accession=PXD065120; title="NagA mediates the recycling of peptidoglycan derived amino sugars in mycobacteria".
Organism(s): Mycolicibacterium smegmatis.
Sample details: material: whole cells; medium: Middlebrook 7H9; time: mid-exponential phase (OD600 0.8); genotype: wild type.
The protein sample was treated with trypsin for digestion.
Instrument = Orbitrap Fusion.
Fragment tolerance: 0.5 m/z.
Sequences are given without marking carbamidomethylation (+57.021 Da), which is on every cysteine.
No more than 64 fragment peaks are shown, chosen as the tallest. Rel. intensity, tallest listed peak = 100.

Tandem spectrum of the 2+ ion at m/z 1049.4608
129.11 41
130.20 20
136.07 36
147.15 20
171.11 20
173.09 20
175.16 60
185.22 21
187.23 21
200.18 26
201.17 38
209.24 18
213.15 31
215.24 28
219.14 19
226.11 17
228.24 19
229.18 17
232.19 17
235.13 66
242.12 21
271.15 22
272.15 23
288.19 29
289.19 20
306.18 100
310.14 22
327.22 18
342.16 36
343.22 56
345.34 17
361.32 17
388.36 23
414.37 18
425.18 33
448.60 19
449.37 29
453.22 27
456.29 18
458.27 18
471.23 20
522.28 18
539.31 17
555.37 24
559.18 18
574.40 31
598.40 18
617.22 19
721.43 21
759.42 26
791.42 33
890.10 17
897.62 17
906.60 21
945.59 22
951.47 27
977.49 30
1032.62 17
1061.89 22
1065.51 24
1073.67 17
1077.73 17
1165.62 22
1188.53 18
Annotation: 147.15 is y1 | 343.22 is y3 | 458.27 is y4 | 791.42 is y7 | 977.49 is y9 | 235.13 is b2 | 306.18 is b3 | 453.22 is b4 | 129.11 is y1-H2O | 228.24 is y2-H2O | 288.19 is b3-H2O | 425.18 is a4 | 136.07 is Y immonium
Proposed sequence: SM[Oxidation]AFYASM[Oxidation]SIADGEFDPVK
Probability correct: 99%
Modifications: oxidation on M2 and oxidation on M8
Calculated monoisotopic mass: 2096.9071 Da
Protein match: Acyl-CoA dehydrogenase domain protein (MSMEG_6512, A0R6D7)
Order not shown by the fragments: S1-M2, Y5-I10, A11-D12, G13-F15, P17-V18